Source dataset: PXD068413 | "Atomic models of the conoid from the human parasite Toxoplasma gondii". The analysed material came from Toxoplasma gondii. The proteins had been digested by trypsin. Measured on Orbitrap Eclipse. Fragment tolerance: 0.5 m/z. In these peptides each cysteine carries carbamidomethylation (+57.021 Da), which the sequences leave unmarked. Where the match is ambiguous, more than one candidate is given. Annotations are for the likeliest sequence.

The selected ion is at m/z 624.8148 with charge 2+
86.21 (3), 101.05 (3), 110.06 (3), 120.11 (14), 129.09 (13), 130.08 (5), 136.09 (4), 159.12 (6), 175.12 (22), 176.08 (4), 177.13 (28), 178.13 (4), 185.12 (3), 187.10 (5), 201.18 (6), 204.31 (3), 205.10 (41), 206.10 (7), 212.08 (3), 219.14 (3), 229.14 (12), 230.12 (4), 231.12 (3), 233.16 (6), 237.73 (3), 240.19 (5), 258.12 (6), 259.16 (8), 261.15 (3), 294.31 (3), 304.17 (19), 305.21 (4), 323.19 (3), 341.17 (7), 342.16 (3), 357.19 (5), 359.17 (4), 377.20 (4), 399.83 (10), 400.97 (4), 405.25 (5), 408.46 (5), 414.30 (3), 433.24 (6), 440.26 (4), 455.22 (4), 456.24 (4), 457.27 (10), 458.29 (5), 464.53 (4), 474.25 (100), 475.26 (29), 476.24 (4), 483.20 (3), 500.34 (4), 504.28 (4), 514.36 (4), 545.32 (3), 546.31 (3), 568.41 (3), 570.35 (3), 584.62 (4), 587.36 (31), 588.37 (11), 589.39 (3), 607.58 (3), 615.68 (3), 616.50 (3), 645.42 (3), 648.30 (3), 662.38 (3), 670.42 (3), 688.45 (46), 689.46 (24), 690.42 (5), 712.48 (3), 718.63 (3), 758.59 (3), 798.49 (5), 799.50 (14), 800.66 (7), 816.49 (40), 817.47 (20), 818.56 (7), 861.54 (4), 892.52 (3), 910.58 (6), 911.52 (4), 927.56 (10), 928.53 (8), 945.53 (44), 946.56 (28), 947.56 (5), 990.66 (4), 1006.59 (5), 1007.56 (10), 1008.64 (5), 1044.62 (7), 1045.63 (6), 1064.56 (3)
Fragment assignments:
| m/z | ion |
|---|---|
| 175.12 | y1 |
| 377.20 | y3 |
| 474.25 | y4 |
| 587.36 | y5 |
| 688.45 | y6 |
| 816.49 | y7 |
| 945.53 | y8 |
| 1044.62 | y9 |
| 205.10 | b2 |
| 304.17 | b3 |
| 433.24 | b4 |
| 662.38 | b6 |
| 359.17 | y3-H2O |
| 457.27 | y4-NH3 |
| 570.35 | y5-NH3 |
| 670.42 | y6-H2O |
| 798.49 | y7-H2O |
| 799.50 | y7-NH3 |
| 399.83 | y7-H2O++ |
| 927.56 | y8-H2O |
| 187.10 | b2-H2O |
| 177.13 | a2 |
| 405.25 | a4 |
| 86.21 | immonium L/I |
| 120.11 | immonium F |
| 475.26 | y4 iso1 |
| 588.37 | y5 iso1 |
| 689.46 | y6 iso1 |
| 800.66 | y7-NH3 iso1 |
| 817.47 | y7 iso1 |
| 946.56 | y8 iso1 |
Best candidate: GFVEQTLPSDR (99%)
Modifications: none | Calculated mass: 1247.6146 Da | Share of listed intensity explained: 66% | Backbone bonds with an ion: 8 of 10 | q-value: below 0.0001 | Species: Toxoplasma gondii